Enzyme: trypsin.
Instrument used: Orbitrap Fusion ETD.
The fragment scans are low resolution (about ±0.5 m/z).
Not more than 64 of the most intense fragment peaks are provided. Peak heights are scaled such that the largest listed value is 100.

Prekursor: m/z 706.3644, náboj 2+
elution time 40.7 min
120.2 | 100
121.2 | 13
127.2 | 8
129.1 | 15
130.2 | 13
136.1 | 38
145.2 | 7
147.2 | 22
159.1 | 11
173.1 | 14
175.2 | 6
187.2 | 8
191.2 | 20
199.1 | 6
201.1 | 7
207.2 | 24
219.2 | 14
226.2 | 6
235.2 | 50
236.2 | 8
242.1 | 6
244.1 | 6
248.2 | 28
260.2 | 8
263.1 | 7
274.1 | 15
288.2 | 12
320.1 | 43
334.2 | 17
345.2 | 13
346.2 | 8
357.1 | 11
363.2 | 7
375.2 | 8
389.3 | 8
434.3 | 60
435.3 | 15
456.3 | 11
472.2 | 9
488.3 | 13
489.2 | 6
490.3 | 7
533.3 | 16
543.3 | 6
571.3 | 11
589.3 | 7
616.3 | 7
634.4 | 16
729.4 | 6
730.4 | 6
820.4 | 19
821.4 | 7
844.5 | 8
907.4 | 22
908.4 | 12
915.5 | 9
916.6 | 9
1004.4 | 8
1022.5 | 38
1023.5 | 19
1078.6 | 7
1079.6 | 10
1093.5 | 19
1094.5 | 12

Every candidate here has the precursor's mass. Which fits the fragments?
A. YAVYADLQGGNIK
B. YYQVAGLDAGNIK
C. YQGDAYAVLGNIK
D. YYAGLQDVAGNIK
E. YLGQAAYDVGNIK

(A)

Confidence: 0.99
Assignments: 129.1 is y1-H2O | 147.2 is y1 | 207.2 is a2 | 235.2 is b2 | 242.1 is y2-H2O | 260.2 is y2 | 334.2 is b3 | 488.3 is y5 | 589.3 is y11²⁺ | 616.3 is y6 | 729.4 is y7 | 844.5 is y8 | 907.4 is b8-NH3 | 908.4 is b8-NH3+i | 915.5 is y9 | 1078.6 is y10